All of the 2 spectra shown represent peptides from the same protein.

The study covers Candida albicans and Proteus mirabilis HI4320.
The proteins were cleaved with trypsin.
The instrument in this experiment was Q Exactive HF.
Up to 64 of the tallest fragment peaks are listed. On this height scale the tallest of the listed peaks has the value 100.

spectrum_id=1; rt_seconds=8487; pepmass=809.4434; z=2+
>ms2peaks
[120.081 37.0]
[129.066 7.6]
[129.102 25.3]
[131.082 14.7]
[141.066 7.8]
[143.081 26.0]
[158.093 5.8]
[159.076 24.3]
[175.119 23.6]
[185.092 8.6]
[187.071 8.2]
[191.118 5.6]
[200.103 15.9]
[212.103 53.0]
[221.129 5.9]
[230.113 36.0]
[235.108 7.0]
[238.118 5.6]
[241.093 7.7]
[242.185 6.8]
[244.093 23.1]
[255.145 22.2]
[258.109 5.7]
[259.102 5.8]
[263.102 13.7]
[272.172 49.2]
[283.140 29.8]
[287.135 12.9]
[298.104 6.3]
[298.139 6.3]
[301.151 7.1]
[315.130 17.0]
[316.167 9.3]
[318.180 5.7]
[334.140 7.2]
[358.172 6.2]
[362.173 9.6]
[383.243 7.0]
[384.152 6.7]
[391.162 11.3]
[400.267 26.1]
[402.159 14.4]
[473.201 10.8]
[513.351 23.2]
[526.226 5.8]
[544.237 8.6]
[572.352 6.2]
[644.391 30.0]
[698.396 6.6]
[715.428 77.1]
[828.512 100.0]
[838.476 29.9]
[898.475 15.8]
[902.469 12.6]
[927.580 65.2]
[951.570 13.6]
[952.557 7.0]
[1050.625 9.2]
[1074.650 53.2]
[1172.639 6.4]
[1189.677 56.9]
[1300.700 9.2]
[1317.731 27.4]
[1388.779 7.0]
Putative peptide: AASAQDFVIAMLKPR, probability 0.99
Explained peaks: 175.119 y1+ +R | 272.172 y2+ +P | 400.267 y3+ +K | 513.351 y4+ +L | 644.391 y5+ +M | 715.428 y6+ +A | 828.512 y7+ +I | 927.580 y8+ +V | 1074.650 y9+ +F | 1189.677 y10+ +D | 1317.731 y11+ +Q | 1388.779 y12+ +A | 143.081 b2+ +AA | 230.113 b3+ +S | 301.151 b4+ +A | 544.237 b6+ +QD | 158.093 y1-NH3+ | 255.145 y2-NH3+ | 383.243 y3-NH3+ | 698.396 y6-NH3+ | 1300.700 y11-NH3+ | 212.103 b3-H2O+ | 283.140 b4-H2O+ | 526.226 b6-H2O+ | 131.082 internal AS-CO | 141.066 internal AS-H2O | 159.076 internal AS | 200.103 internal AQ | 235.108 internal DF-CO | 242.185 internal LK | 244.093 internal QD | 263.102 internal DF | 287.135 internal SAQ | 315.130 internal AQD | 316.167 internal IAM | 358.172 internal ASAQ | 362.173 internal DFV | 391.162 internal QDF | 402.159 internal SAQD | 120.081 imm F

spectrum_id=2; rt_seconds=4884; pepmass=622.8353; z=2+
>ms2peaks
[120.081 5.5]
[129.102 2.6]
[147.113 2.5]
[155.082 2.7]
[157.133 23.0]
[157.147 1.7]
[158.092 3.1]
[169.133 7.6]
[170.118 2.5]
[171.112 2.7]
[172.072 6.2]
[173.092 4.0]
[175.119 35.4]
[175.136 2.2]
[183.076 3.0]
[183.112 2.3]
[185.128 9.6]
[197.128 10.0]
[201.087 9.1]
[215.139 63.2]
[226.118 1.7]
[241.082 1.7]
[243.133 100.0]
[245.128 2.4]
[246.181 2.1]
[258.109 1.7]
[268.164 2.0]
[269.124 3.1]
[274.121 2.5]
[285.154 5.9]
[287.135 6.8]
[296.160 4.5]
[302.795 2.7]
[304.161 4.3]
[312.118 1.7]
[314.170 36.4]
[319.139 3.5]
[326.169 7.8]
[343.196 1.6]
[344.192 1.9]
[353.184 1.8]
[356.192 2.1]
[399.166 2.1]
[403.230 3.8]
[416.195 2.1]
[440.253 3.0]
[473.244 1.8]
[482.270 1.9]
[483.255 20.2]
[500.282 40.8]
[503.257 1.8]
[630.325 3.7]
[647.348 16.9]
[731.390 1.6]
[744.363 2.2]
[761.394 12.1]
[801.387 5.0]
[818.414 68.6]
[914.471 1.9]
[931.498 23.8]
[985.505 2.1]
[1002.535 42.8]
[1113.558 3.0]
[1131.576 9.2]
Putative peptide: IEALGNFPVER, probability 0.99
Explained peaks: 175.119 y1+ +R | 304.161 y2+ +E | 403.230 y3+ +V | 500.282 y4+ +P | 647.348 y5+ +F | 761.394 y6+ +N | 818.414 y7+ +G | 931.498 y8+ +L | 1002.535 y9+ +A | 1131.576 y10+ +E | 243.133 b2+ +IE | 314.170 b3+ +A | 158.092 y1-NH3+ | 287.135 y2-NH3+ | 482.270 y4-H2O+ | 483.255 y4-NH3+ | 630.325 y5-NH3+ | 744.363 y6-NH3+ | 801.387 y7-NH3+ | 914.471 y8-NH3+ | 985.505 y9-NH3+ | 1113.558 y10-H2O+ | 296.160 b3-H2O+ | 215.139 a2+ | 157.133 internal AL-CO | 169.133 internal PV-CO | 171.112 internal LG | 172.072 internal GN | 173.092 internal EA-CO | 183.076 internal EA-H2O | 185.128 internal AL | 197.128 internal PV | 201.087 internal EA | 245.128 internal FP | 285.154 internal LGN | 319.139 internal GNF | 326.169 internal PVE | 356.192 internal ALGN | 416.195 internal GNFP | 120.081 imm F

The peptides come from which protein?
Succinate dehydrogenase iron-sulfur subunit (frdB, B4EWY6, Proteus mirabilis).

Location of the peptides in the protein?
IEALGNFPVER (88-98), AASAQDFVIAMLKPR (227-241).

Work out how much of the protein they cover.
Of the 241 residues in the protein, the peptides cover 26, or 11%.